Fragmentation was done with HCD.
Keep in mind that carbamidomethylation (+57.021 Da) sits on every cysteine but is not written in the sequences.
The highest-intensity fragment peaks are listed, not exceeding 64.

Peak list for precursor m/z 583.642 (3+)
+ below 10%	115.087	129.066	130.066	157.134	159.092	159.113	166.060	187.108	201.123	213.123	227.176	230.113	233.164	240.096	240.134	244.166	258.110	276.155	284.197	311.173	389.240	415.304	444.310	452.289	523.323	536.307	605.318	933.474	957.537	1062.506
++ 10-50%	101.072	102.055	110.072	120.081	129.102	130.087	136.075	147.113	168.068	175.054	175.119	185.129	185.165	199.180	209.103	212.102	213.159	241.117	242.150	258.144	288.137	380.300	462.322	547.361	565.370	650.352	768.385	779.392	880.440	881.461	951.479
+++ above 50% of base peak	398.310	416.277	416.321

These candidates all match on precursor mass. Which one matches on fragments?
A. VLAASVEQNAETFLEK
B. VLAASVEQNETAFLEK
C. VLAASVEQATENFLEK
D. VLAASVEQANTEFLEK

The answer is C. Matched fragment ions of the b and y series: 7 for A, 7 for B, 10 for C and 8 for D.

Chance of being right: 0.99
Assignments: 147.113 y1 | 276.155 y2 | 389.240 y3 | 536.307 y4 | 650.352 y5 | 779.392 y6 | 880.440 y7 | 951.479 y8 | 213.159 b2 | 284.197 b3 | 129.102 y1-H2O | 130.087 y1-NH3 | 258.144 y2-H2O | 130.066 y2-NH3^2+ | 933.474 y8-H2O | 1062.506 y9-NH3 | 523.323 b6-H2O | 185.165 a2 | 212.102 int. AAS-H2O | 230.113 int. AAS | 101.072 imm. Q | 102.055 imm. E | 120.081 imm. F